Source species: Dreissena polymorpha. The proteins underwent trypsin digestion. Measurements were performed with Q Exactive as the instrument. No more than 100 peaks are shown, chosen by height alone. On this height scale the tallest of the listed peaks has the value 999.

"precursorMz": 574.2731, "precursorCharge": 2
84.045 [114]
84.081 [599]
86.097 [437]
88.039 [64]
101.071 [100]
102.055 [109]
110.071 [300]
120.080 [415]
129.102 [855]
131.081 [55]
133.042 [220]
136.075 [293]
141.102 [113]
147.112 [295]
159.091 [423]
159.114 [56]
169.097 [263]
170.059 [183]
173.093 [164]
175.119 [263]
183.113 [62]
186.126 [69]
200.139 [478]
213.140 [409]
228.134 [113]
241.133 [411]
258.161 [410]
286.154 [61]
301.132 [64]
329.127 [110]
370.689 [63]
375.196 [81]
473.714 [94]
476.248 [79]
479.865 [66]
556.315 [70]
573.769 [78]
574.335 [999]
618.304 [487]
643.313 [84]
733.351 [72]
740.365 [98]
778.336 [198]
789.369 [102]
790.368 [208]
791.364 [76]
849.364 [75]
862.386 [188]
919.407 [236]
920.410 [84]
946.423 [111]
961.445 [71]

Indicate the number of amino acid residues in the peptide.
Residues: 9.

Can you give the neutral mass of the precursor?
Applying (m/z − 1.00728) × 2 yields 1146.532 Da.

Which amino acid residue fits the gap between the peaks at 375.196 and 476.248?
Measured gap 101.052 versus residue mass 101.048: a match to threonine (T).

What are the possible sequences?
  WVEEQTNNK | very strong

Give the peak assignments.
- imm(E-H2O), 84.045
- imm(K-NH3), 84.081
- imm(Q), 101.071
- imm(E), 102.055
- y1-H2O, 129.102
- y1, 147.112
- imm(W), 159.091
- a2, 258.161
- b2, 286.154
- y3, 375.196
- y4, 476.248
- y6, 733.351
- y7, 862.386
- y8, 961.445